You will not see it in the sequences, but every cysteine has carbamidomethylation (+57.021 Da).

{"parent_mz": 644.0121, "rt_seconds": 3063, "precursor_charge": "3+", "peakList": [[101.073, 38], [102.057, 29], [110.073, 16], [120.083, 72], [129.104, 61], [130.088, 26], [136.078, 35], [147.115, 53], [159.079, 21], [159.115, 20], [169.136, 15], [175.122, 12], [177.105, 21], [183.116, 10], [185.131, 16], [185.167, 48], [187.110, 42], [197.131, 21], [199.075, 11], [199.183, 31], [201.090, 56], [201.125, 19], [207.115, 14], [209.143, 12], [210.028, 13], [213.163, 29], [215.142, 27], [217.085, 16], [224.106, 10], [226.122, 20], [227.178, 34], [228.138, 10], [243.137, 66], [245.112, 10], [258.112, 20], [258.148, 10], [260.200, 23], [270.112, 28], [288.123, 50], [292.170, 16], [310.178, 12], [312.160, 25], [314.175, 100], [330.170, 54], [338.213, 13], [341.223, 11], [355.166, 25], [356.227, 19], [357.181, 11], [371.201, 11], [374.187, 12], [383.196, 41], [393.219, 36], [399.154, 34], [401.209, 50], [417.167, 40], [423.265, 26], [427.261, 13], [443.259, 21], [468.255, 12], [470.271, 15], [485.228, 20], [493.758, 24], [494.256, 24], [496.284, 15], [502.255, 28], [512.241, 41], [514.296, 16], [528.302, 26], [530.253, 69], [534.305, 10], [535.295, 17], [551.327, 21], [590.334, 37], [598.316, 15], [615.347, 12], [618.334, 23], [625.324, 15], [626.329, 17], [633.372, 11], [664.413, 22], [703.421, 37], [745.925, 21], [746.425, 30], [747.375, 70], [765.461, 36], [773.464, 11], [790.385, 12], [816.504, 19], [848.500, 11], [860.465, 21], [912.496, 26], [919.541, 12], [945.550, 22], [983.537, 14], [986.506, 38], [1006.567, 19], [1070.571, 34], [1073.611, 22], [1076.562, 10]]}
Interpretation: KYTPQEISAM[+15.9949]TLQYLK, 99%
Modified residues: oxidation on M10
Molecular formula: C87H140N20O27S
Calculated monoisotopic mass: 1928.9918 Da
Mass error: +11.8 ppm
Explained intensity: 27%
Backbone bonds with an ion: 13 of 15
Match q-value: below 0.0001
Protein: Chaperone protein DnaK (dnaK, A0AAW8R8X6)
Position in protein: 84-99
Observed mass: 1929.014 Da
Identified fragments:
Q immonium	101.073
E immonium	102.057
y1-H2O	129.104
y1-NH3	130.088
Y immonium	136.078
y1	147.115
y2	260.200
b2	292.170
b3	393.219
y3	423.265
y4-NH3	534.305
y4	551.327
a5	590.334
b5	618.334
y5	664.413
b6	747.375
y6	765.461
y7-CH4SO	848.500
b7	860.465
y7	912.496
y8-CH4SO	919.541
y8	983.537
y9-CH4SO	1006.567
y9	1070.571

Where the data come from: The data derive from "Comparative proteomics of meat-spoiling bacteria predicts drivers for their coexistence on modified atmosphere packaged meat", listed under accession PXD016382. Protein cleavage by trypsin. Acquisition details: instrument Q Exactive HF-X, fragmentation HCD.